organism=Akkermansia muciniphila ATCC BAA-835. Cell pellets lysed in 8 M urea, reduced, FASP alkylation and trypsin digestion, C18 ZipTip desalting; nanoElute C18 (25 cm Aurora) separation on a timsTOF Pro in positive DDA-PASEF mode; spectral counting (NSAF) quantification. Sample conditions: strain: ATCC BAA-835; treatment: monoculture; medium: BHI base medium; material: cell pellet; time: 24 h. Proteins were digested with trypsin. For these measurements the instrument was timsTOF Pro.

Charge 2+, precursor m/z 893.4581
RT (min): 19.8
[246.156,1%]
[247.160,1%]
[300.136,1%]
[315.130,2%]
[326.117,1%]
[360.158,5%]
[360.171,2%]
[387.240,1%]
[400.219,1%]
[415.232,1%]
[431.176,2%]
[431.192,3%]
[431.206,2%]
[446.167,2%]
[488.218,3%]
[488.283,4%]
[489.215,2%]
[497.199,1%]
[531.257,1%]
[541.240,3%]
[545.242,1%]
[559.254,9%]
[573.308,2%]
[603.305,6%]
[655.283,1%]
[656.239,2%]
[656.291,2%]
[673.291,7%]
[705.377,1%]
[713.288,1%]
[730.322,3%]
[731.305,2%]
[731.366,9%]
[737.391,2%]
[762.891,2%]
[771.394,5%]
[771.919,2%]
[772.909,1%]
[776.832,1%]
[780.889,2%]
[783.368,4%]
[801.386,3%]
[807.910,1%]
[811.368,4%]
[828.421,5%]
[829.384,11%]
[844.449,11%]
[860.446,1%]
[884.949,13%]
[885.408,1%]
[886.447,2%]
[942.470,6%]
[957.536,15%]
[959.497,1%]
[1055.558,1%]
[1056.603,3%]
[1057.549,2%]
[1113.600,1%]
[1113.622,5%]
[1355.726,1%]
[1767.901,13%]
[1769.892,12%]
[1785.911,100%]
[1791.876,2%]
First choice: MLDAGANGVLLQDELAR (0.99)
Theoretical neutral mass: 1784.9091 Da; Precursor error: -4.2 ppm; Matched intensity: 75%; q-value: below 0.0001; From protein: indole-3-glycerol-phosphate synthase (Amuc_0552, B2UP20); Location: 228-244
Fragment ions:
[246.156,1%] = y2
[247.160,1%] = unknown
[300.136,1%] = unknown
[315.130,2%] = internal DAGA
[326.117,1%] = unknown
[360.158,5%] = b3
[360.171,2%] = unknown
[387.240,1%] = unknown
[400.219,1%] = unknown
[415.232,1%] = unknown
[431.176,2%] = unknown
[431.192,3%] = b4
[431.206,2%] = unknown
[446.167,2%] = unknown
[488.218,3%] = b5
[488.283,4%] = y4
[489.215,2%] = unknown
[497.199,1%] = unknown
[531.257,1%] = a6
[541.240,3%] = b6-H2O
[545.242,1%] = unknown
[559.254,9%] = b6
[573.308,2%] = unknown
[603.305,6%] = y5
[655.283,1%] = b7-H2O
[656.239,2%] = unknown
[656.291,2%] = unknown
[673.291,7%] = b7
[705.377,1%] = y14-NH3 2+
[713.288,1%] = b8-NH3
[730.322,3%] = b8
[731.305,2%] = unknown
[731.366,9%] = y6
[737.391,2%] = unknown
[762.891,2%] = y15-NH3 2+
[771.394,5%] = y15 2+
[771.919,2%] = unknown
[772.909,1%] = unknown
[776.832,1%] = unknown
[780.889,2%] = unknown
[783.368,4%] = unknown
[801.386,3%] = a9
[807.910,1%] = unknown
[811.368,4%] = b9-H2O
[828.421,5%] = unknown
[829.384,11%] = b9
[844.449,11%] = y7
[860.446,1%] = unknown
[884.949,13%] = parent-NH3 2+
[885.408,1%] = unknown
[886.447,2%] = unknown
[942.470,6%] = b10
[957.536,15%] = y8
[959.497,1%] = unknown
[1055.558,1%] = b11
[1056.603,3%] = y9
[1057.549,2%] = unknown
[1113.600,1%] = unknown
[1113.622,5%] = y10
[1355.726,1%] = y13
[1767.901,13%] = unknown
[1769.892,12%] = unknown
[1785.911,100%] = parent
[1791.876,2%] = unknown